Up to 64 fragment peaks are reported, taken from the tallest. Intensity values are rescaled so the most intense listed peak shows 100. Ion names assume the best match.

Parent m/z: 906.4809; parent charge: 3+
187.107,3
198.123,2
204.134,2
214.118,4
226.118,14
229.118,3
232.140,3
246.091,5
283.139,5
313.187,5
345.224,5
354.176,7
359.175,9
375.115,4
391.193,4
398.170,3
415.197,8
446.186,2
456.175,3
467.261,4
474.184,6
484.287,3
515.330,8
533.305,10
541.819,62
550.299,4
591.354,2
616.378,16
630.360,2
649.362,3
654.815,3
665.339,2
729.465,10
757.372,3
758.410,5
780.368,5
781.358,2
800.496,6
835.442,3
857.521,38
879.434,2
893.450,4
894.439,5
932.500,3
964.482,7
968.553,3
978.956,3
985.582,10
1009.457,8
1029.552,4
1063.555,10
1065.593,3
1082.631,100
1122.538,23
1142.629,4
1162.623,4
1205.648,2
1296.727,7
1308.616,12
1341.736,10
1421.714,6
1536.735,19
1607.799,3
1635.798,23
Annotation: 232.140 [y2 +GR] | 345.224 [y3 +I] | 515.330 [y5 +GI] | 616.378 [y6 +T] | 729.465 [y7 +I] | 800.496 [y8 +A] | 857.521 [y9 +G] | 985.582 [y10 +Q] | 1082.631 [y11 +P] | 541.819 [y11^2] | 591.354 [y12^2 +V] | 1296.727 [y13 +D] | 375.115 [b4] | 474.184 [b5 +V] | 757.372 [b8 +VAL] | 894.439 [b9 +H] | 1009.457 [b10 +D] | 1122.538 [b11 +I] | 1308.616 [b12 +W] | 654.815 [b12^2] | 1421.714 [b13 +L] | 1536.735 [b14 +D] | 1635.798 [b15 +V] | 968.553 [y10-NH3] | 484.287 [y10-H2O^2] | 533.305 [y11-NH3^2] | 456.175 [b5-H2O] | 446.186 [a5] | 1607.799 [a15] | 198.123 [int. PQ-CO] | 226.118 [int. PQ] | 229.118 [int. DI] | 283.139 [int. PQG] | 354.176 [int. PQGA] | 415.197 [int. DIW] | 467.261 [int. PQGAI]
Proposed sequence: GDSDVVALHDIWLDVPQGAITGIIGR 99%
Modifications: none
Formula: C121H193N33O38
Calculated mass: 2716.4184 Da
Intensity explained: 79%
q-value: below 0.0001
Protein: Cell division ATP-binding protein FtsE (Pden_4306, A1BA26)
Protein positions: 48-73

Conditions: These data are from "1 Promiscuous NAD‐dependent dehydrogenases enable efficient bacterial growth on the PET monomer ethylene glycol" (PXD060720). Organism(s): Paracoccus denitrificans SD1. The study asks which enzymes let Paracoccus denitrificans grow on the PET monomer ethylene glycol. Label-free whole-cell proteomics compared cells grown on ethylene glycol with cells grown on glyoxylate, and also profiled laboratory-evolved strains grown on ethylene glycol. Sample details: material: cells. Digested with trypsin. MS2 spectra: HCD, acquired on Orbitrap Exploris 480.